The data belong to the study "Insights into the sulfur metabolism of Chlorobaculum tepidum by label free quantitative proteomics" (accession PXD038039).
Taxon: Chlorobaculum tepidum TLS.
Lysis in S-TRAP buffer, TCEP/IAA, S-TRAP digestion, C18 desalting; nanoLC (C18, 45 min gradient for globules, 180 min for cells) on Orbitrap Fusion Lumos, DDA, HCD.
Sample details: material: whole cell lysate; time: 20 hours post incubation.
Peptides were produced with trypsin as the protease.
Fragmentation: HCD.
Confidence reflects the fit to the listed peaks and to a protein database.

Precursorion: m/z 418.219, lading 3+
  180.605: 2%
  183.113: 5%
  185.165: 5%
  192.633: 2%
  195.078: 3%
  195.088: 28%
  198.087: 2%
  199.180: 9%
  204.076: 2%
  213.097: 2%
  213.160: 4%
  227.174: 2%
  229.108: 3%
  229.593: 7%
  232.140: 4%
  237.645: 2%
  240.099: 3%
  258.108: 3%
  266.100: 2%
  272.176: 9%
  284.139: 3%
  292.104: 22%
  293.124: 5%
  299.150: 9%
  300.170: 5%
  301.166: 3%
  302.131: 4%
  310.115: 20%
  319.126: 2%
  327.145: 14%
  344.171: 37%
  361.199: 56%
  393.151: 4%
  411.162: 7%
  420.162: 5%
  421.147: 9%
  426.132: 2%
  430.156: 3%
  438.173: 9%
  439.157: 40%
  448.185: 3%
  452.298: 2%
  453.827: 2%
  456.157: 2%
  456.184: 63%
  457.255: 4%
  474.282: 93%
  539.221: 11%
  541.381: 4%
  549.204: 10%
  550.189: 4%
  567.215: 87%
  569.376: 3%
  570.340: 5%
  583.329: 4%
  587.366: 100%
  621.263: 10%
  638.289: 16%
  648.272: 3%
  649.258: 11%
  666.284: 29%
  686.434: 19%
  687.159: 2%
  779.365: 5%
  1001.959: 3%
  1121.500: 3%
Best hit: HGDEQVLIWR, firm, 99%
PTMs: none; Explained intensity: 77%; Cleavages seen: 7 of 9; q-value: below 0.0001; Protein: 2,3-bisphosphoglycerate-dependent phosphoglycerate mutase (gpmA, Q8KFC8); Neutral mass: 1251.635 Da; Stretches of unproven order: H1-G2, W9-R10
Assignments: 587.37 (y4) | 474.28 (y3) | 567.22 (b5) | 361.20 (y2) | 439.16 (b4) | 344.17 (y2-NH3) | 666.28 (b6) | 195.09 (b2) | 292.10 (b3-H2O) | 310.12 (b3) | 686.43 (y5) | 638.29 (a6) | 539.22 (a5) | 649.26 (b6-NH3) | 549.20 (b5-H2O) | 199.18 (internal LI-CO) | 421.15 (b4-H2O) | 272.18 (internal IW-CO) | 411.16 (a4) | 570.34 (y4-NH3) | 300.17 (internal IW) | 185.17 (internal VL-CO) | 779.37 (b7) | 457.26 (y3-NH3) | 550.19 (b5-NH3) | 213.16 (internal VL) | 258.11 (internal EQ) | 430.16 (internal GDEQ) | 648.27 (b6-H2O) | 240.10 (internal EQ-H2O) | 227.17 (internal LI) | 237.65 (y3++)